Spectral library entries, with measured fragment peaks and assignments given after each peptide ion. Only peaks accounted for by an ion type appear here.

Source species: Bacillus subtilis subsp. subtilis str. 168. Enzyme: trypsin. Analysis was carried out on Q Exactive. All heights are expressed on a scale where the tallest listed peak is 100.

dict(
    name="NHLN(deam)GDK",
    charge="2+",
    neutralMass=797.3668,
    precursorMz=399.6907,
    ms2=[(110.07, 67, "immonium H"), (129.10, 100, "y1-H2O"), (130.09, 68, "y1-NH3"), (147.11, 86, "y1"), (235.08, 82, "b2-NH3"), (251.15, 17, "internal HL"), (252.11, 90, "b2"), (262.14, 8, "y2"), (319.16, 45, "y3"), (342.67, 22, "y6++"), (365.19, 14, "b3"), (391.18, 10, "parent-NH3++"), (434.19, 19, "y4"), (463.20, 7, "b4-NH3"), (547.27, 39, "y5")]
)
Probability: 99%

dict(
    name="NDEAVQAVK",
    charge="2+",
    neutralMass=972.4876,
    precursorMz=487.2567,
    ms2=[(102.06, 28, "immonium E"), (129.10, 100, "y1-H2O"), (130.09, 39, "y1-NH3"), (147.11, 77, "y1"), (202.08, 42, "a2"), (212.07, 15, "b2-H2O"), (213.05, 17, "b2-NH3"), (230.08, 64, "b2"), (246.18, 19, "y2"), (317.22, 35, "y3"), (342.09, 13, "b3-NH3"), (359.12, 11, "b3"), (427.26, 18, "y4-H2O"), (428.25, 25, "y4-NH3"), (445.28, 35, "y4"), (544.34, 31, "y5"), (615.38, 45, "y6"), (744.42, 22, "y7")]
)
Probability: 90%

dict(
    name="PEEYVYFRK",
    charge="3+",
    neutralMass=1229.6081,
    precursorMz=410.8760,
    ms2=[(120.08, 53, "immonium F"), (129.10, 11, "y1-H2O"), (130.09, 7, "y1-NH3"), (136.08, 100, "immonium Y"), (147.11, 12, "y1"), (199.11, 15, "a2"), (227.10, 29, "b2"), (356.14, 38, "b3"), (450.28, 31, "y3"), (519.21, 16, "b4"), (613.34, 37, "y4"), (712.41, 6, "y5")]
)
Probability: 99%

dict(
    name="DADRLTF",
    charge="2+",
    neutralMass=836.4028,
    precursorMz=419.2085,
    ms2=[(120.08, 100, "immonium F"), (159.08, 71, "a2"), (166.09, 64, "y1"), (187.07, 18, "b2"), (267.13, 20, "y2"), (458.20, 30, "b4"), (543.29, 9, "a5"), (571.29, 9, "b5"), (644.34, 8, "a6"), (651.35, 41, "y5"), (654.32, 9, "b6-H2O"), (672.33, 9, "b6")]
)
Probability: 95%